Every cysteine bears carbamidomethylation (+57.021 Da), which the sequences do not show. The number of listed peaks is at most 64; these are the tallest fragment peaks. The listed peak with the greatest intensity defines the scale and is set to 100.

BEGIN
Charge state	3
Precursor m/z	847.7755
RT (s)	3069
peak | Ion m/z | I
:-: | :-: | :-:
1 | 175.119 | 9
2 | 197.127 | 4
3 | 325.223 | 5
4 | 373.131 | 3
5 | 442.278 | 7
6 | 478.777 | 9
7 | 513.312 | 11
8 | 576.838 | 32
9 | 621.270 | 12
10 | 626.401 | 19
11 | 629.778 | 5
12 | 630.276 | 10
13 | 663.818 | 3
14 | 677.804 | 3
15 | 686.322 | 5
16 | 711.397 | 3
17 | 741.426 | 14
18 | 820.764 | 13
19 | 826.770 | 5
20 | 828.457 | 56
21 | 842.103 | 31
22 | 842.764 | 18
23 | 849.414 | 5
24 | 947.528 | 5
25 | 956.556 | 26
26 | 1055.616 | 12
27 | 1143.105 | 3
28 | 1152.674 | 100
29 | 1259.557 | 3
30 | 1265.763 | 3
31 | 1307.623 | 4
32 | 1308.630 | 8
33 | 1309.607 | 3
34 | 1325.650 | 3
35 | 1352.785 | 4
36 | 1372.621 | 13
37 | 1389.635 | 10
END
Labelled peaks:
175.119	y1+ +R
442.278	y4+ +PVA
513.312	y5+ +A
626.401	y6+ +I
741.426	y7+ +D
828.457	y8+ +S
956.556	y9+ +K
478.777	y9++
1055.616	y10+ +V
1152.674	y11+ +P
576.838	y11++
1265.763	y12+ +I
1352.785	y13+ +S
947.528	y18++
373.131	b3+ +QED
1389.635	b12+
1259.557	b11-NH3+
629.778	b11-H2O++
630.276	b11-NH3++
1325.650	b12-CH4SO+
1372.621	b12-NH3+
686.322	b12-H2O++
842.103	parent-NH3+++
197.127	internal PV
325.223	internal PVK
Best candidate: QEDM[Oxidation]KGHFSISIPVKSDIAPVAR (confidence 0.99)
Mods: oxidation on M4
Elemental formula: C111H181N31O35S
Mass error: -0.4 ppm
Explained intensity: 83%
Bonds covered: 13 of 22
Protein's organism: Homo sapiens
Precursor neutral mass: 2540.305 Da

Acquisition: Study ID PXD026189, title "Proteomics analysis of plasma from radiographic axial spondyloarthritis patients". The sample under study is from Homo sapiens. Plasma proteomics of biologic-naive axial spondyloarthritis patients before and during treatment with the TNF inhibitor adalimumab, sampled at baseline, day 3-5, week 2 and week 14. Patients were classified as responders or non-responders by ASAS20 at week 14 to find markers of treatment effect and response. The protein sample was treated with trypsin for digestion. The mass spectrometer used for acquisition was Q Exactive HF.